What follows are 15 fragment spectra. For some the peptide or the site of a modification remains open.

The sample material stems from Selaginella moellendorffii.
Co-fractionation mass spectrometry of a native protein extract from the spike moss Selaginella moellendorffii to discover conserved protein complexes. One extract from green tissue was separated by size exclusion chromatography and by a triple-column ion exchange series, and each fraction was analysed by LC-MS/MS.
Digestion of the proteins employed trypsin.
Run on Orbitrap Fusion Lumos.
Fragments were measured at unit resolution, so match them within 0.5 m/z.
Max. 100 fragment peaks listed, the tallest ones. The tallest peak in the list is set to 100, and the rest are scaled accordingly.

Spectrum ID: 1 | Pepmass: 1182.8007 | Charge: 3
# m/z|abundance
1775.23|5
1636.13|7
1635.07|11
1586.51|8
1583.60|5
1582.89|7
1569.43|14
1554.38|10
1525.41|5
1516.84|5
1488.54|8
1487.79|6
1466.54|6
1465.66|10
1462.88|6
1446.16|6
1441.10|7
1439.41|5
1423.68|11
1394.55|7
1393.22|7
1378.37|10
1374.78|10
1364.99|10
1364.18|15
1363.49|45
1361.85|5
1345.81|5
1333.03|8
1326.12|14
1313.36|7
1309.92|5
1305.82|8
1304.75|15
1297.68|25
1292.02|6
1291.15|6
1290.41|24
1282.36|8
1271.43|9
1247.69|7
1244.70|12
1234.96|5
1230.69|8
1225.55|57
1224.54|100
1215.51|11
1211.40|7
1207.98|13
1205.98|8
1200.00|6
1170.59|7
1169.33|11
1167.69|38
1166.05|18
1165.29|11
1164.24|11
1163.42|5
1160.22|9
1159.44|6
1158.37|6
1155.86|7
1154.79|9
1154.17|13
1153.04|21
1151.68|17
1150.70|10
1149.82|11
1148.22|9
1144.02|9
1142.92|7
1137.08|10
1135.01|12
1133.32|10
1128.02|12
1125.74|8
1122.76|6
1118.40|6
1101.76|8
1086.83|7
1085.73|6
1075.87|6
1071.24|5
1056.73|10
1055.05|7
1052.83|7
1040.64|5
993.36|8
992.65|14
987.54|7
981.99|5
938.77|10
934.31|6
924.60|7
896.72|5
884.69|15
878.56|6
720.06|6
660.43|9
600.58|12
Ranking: no peptide assigned

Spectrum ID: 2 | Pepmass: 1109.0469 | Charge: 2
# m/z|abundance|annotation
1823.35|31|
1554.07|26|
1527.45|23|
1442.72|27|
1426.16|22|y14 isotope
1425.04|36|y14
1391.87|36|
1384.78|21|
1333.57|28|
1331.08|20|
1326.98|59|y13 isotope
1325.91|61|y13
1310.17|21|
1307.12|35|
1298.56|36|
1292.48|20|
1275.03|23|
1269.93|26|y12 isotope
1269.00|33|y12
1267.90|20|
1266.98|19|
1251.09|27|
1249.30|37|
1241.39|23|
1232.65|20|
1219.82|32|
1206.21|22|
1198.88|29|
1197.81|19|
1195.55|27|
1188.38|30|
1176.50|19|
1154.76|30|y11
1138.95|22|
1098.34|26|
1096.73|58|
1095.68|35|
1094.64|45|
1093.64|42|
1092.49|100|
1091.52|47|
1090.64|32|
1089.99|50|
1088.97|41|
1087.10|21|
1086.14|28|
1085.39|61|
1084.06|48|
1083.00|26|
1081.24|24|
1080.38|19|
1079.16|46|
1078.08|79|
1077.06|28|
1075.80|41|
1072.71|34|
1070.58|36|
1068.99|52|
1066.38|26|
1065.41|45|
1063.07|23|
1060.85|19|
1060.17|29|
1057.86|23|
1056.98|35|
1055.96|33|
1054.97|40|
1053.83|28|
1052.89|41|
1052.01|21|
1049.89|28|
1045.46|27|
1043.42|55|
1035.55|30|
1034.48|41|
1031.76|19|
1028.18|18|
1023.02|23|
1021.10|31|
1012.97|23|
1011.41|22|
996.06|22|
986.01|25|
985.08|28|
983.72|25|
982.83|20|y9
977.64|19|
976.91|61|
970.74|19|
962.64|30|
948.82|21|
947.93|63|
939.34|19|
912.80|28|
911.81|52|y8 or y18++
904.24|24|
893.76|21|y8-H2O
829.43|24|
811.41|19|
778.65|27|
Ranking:
1) FTM[Oxidation]PATQVGNTAANSISSYIK - likely, 70%

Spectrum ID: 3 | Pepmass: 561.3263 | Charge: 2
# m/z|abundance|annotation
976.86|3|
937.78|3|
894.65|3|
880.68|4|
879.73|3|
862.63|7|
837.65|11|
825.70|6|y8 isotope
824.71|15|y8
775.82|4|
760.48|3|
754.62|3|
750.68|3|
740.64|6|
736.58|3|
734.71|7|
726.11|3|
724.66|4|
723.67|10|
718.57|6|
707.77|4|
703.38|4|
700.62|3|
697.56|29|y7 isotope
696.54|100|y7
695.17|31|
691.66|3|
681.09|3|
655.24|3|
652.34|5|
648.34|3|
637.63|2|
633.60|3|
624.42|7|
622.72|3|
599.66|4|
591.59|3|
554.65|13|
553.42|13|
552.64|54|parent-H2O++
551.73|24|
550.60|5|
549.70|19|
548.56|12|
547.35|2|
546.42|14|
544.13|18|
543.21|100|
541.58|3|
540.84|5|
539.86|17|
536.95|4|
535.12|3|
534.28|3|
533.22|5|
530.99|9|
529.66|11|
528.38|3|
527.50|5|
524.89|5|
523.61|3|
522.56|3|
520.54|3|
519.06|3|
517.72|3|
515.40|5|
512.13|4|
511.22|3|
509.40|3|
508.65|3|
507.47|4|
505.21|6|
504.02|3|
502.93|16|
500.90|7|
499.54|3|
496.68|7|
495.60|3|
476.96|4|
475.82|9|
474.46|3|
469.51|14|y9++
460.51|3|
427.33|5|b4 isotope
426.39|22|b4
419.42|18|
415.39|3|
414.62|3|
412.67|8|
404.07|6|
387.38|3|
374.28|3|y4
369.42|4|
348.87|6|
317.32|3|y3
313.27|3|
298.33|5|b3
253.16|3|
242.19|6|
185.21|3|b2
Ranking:
1) IAIQPPQGAAR - toss-up, 50%

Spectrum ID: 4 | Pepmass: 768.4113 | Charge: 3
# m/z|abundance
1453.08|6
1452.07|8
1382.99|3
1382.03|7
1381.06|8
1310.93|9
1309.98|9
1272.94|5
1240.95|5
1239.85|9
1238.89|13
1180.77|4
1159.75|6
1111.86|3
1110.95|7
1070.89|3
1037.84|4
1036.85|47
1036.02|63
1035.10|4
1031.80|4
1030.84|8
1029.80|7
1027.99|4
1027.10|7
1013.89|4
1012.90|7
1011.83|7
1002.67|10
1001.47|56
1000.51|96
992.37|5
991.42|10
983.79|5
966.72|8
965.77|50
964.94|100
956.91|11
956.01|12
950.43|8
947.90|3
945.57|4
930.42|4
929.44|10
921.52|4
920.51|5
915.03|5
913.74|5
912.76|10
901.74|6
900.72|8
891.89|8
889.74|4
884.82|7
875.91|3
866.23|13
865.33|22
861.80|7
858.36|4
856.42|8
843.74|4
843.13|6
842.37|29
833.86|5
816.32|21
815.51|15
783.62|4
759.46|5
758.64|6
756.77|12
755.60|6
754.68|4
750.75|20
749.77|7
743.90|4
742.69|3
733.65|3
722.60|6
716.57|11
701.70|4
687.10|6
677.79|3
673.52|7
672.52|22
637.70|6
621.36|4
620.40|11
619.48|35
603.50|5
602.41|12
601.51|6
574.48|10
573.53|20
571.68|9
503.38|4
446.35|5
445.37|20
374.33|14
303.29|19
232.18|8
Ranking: unknown

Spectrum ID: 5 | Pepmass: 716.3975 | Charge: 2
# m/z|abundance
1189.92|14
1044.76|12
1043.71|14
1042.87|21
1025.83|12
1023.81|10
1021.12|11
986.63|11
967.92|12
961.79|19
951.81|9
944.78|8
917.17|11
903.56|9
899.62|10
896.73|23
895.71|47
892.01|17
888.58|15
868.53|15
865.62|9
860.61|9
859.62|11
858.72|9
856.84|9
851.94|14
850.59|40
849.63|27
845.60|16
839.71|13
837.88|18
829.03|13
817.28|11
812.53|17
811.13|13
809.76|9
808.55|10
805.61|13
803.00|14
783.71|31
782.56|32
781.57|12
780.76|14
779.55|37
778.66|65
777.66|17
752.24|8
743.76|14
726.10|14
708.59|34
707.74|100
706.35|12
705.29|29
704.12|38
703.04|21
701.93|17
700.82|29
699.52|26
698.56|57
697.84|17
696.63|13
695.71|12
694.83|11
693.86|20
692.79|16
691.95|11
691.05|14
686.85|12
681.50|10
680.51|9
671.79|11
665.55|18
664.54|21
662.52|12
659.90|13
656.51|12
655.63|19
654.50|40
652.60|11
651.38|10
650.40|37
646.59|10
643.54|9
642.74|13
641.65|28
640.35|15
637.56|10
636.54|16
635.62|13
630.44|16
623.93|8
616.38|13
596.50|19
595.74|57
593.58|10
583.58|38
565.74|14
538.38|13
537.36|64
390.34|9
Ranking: unassigned

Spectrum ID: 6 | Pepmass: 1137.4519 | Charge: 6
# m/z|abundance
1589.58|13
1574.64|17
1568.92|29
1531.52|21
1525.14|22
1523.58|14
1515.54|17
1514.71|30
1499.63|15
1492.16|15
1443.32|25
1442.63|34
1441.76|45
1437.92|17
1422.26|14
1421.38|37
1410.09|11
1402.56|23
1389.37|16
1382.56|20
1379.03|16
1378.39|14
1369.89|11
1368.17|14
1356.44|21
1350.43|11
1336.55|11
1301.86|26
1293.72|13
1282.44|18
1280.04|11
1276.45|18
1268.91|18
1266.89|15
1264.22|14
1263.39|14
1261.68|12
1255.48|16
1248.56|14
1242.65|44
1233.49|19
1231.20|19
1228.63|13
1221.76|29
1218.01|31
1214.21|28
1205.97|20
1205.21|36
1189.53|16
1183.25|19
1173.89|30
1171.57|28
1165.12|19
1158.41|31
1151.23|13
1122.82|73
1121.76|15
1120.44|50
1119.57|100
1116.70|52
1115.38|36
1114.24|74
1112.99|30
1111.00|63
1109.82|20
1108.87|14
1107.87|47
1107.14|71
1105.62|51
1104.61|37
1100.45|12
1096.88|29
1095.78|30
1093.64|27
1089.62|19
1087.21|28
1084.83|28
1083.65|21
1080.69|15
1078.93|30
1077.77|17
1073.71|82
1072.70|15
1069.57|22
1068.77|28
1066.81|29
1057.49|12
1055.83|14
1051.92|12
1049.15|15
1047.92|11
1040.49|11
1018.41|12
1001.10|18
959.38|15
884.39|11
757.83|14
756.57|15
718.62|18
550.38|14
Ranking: no confident match

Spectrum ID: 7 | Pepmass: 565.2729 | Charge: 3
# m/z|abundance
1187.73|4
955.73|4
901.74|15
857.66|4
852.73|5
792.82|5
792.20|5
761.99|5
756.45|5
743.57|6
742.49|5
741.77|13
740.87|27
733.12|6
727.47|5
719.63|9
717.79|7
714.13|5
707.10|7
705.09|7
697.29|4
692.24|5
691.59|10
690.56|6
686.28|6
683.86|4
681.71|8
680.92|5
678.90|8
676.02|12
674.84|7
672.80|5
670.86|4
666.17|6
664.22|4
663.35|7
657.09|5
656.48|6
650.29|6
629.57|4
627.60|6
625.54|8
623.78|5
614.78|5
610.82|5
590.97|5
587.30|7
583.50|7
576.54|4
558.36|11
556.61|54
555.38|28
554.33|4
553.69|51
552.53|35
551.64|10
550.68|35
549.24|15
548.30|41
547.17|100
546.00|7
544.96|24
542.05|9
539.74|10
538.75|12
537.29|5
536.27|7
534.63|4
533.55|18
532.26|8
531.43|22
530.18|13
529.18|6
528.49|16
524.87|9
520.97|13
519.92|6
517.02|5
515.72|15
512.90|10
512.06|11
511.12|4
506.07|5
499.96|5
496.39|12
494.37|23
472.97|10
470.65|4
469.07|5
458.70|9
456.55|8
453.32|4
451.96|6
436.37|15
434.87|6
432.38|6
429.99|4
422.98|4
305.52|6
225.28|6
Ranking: no reliable match

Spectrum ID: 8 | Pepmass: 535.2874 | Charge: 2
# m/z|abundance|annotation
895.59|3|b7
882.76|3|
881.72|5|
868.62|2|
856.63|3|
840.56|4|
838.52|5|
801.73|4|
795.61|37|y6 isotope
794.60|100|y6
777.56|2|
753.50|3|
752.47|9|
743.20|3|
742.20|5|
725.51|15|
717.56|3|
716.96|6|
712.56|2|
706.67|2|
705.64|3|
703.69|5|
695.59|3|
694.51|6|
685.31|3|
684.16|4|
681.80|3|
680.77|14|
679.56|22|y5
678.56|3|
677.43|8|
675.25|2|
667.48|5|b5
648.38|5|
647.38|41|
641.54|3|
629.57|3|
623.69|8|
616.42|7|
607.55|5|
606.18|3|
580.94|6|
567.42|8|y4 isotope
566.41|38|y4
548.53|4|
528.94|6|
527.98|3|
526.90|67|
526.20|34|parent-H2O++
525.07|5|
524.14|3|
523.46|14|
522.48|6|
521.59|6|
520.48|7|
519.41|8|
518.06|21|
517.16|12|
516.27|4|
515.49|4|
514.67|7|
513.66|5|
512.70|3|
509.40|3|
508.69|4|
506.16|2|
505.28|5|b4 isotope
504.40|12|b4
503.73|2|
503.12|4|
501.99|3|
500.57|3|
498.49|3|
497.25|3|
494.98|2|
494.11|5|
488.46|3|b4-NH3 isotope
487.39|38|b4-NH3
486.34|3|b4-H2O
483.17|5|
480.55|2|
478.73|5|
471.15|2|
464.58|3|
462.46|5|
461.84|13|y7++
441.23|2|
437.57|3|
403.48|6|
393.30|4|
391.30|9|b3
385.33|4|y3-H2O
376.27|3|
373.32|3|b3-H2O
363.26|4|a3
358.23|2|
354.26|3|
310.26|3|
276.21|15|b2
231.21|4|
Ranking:
1) FKDIYVER - likely, 80%

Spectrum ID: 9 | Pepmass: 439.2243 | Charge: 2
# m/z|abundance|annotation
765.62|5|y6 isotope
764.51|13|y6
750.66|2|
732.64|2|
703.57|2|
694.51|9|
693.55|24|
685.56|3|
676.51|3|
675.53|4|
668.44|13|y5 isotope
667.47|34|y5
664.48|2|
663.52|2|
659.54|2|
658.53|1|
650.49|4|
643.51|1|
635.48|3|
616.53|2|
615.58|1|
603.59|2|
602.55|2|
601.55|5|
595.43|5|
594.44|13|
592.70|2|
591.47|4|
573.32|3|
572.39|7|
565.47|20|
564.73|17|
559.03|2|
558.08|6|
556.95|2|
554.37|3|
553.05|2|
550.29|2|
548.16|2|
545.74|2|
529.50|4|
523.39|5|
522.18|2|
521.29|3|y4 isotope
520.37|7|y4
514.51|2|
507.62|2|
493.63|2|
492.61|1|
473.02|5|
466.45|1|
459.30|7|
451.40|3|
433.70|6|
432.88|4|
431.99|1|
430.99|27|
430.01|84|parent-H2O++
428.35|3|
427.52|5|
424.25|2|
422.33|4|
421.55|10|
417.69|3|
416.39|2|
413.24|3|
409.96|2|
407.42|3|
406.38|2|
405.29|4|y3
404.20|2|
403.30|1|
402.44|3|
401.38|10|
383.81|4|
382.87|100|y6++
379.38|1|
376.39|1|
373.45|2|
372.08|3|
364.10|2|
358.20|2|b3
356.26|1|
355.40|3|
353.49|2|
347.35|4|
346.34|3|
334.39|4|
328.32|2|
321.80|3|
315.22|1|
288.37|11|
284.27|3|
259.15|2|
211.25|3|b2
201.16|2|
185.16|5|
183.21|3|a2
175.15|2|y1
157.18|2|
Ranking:
1) LPFDTER - toss-up, 40%

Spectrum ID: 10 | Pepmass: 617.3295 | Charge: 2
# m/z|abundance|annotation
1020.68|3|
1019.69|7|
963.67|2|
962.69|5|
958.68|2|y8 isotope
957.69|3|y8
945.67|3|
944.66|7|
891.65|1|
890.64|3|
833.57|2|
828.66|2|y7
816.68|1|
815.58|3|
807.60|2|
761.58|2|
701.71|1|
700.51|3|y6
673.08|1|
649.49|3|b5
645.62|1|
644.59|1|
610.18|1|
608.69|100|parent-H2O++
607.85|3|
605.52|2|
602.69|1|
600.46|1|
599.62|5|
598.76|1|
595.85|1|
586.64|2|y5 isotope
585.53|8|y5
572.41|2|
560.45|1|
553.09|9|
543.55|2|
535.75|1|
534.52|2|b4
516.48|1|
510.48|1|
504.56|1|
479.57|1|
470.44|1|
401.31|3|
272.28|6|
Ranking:
1) YIEKDPALER - long shot, 25%

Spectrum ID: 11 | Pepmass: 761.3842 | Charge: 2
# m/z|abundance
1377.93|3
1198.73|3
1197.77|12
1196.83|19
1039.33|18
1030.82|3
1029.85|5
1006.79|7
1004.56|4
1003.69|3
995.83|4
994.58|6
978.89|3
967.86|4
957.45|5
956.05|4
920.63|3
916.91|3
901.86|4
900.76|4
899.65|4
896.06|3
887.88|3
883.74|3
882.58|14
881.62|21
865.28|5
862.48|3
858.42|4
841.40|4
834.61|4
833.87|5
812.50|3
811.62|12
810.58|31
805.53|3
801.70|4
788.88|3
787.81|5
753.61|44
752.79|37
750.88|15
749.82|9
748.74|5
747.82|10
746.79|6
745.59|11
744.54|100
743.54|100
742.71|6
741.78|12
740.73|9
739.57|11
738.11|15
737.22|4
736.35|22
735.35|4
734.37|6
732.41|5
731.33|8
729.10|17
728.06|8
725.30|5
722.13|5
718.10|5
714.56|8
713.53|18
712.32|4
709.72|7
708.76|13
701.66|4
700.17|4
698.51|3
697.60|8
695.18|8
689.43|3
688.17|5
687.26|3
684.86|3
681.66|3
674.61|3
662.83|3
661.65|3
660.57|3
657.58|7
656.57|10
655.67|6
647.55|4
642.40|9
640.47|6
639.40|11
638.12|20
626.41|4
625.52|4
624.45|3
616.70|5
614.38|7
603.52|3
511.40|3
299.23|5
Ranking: not identified

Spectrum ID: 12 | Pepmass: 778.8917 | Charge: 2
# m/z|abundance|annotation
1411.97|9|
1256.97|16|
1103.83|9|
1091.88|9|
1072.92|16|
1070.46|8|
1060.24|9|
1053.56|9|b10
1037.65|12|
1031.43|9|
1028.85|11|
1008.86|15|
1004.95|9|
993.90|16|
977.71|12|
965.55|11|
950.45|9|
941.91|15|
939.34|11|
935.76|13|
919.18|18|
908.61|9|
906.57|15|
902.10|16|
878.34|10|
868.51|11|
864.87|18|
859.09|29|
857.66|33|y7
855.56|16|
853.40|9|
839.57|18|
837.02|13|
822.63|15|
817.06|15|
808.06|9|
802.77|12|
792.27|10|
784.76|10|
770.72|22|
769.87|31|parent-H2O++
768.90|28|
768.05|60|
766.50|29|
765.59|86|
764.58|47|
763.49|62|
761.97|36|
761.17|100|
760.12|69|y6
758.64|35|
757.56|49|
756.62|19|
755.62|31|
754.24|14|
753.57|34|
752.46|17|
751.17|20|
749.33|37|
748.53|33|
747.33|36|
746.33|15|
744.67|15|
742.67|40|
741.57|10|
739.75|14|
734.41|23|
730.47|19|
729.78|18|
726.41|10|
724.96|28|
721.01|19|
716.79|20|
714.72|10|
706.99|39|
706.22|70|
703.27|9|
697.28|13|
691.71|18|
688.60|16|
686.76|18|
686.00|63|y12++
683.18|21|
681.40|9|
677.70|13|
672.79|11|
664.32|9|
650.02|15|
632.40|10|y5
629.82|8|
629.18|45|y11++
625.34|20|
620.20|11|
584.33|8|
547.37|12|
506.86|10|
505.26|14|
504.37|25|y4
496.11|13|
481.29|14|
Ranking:
1) SVNPSTNPQKPMEK - toss-up, 55%

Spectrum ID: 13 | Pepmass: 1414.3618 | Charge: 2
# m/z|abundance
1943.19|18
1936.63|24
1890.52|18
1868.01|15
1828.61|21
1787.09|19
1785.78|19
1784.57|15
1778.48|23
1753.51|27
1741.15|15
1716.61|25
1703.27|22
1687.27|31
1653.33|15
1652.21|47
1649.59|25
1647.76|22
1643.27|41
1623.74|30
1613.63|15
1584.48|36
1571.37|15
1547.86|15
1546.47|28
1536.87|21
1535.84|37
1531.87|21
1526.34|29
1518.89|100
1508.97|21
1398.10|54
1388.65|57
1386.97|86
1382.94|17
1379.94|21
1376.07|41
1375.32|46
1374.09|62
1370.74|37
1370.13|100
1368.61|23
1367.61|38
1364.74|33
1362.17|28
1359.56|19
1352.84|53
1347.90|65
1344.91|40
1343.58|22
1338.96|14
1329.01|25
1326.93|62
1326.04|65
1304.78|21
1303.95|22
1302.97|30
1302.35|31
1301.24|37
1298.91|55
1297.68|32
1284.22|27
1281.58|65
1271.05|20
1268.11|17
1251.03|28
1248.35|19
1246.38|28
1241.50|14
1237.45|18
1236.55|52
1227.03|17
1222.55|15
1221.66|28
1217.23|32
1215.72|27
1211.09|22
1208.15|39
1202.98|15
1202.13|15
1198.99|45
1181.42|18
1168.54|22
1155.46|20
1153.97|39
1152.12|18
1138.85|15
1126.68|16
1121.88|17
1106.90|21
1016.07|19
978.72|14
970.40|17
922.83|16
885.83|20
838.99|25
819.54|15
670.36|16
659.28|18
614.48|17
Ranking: no reliable match

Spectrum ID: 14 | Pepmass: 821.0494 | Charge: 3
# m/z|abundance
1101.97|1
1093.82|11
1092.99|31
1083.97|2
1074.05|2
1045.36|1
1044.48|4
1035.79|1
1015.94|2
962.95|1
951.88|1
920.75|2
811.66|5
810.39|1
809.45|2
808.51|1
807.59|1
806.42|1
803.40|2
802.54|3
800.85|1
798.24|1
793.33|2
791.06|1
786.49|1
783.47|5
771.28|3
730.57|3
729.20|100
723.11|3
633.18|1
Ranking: unassigned

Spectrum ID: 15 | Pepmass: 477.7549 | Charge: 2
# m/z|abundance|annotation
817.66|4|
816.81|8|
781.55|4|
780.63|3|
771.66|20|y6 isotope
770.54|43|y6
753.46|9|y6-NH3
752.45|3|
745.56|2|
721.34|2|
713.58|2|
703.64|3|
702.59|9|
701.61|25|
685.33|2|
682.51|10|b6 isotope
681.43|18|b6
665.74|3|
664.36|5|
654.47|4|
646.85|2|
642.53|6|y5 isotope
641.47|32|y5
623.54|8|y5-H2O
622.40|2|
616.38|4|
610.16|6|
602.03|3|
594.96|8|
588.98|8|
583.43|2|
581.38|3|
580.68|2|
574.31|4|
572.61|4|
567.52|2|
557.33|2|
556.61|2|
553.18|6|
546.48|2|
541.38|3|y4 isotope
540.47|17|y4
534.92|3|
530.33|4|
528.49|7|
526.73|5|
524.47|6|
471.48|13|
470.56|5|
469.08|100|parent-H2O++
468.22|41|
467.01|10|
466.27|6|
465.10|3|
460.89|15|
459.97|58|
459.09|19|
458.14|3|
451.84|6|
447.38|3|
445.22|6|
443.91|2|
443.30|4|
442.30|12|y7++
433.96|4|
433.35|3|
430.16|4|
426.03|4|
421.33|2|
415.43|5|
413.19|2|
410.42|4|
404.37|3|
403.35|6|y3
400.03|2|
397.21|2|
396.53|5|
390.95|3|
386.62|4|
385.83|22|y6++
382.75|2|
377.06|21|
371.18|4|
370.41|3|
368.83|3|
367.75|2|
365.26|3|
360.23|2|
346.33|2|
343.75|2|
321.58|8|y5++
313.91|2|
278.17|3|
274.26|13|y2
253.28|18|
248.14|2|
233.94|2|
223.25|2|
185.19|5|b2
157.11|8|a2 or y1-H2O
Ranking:
1) ALETHEVR - very likely, 90%
PTMs: none; Calculated monoisotopic mass: 953.4930 Da; Intensity explained: 41%; Backbone bonds with an ion: 6 of 7